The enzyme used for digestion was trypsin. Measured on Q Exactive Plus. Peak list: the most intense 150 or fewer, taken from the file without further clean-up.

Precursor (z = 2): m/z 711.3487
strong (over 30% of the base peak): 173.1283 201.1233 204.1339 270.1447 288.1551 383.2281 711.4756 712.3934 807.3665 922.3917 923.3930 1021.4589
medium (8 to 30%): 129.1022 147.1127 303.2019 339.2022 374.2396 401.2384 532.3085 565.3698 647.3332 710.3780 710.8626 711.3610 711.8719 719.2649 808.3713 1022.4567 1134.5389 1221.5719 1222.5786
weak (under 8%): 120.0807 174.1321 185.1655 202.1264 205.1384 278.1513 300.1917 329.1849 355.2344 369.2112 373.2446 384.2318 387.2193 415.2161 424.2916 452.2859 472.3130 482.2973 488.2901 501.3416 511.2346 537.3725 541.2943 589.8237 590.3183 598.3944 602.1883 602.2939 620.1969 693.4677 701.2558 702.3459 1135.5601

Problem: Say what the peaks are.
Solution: 129.10 -> y1-H2O | 147.11 -> y1 | 173.13 -> a2 | 174.13 -> a2 isotope | 201.12 -> b2 | 202.13 -> b2 isotope | 204.13 -> y2 | 205.14 -> y2 isotope | 270.14 -> b3-H2O | 288.16 -> b3 | 300.19 -> internal SLV | 303.20 -> y3 | 373.24 -> a4 | 374.24 -> y4 | 383.23 -> b4-H2O | 384.23 -> b4-H2O isotope | 401.24 -> b4 | 415.22 -> internal SLVD | 482.30 -> b5-H2O | 511.23 -> y10++ | 532.31 -> y6 | 647.33 -> y7 | 702.35 -> prec-H2O++ | 807.37 -> y8 | 808.37 -> y8 isotope | 922.39 -> y9 | 923.39 -> y9 isotope | 1021.46 -> y10 | 1022.46 -> y10 isotope | 1134.54 -> y11 | 1221.57 -> y12 | 1222.58 -> y12 isotope

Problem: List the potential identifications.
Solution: SLSLVDC[Carbamidomethyl]DGTAVGK, 0.99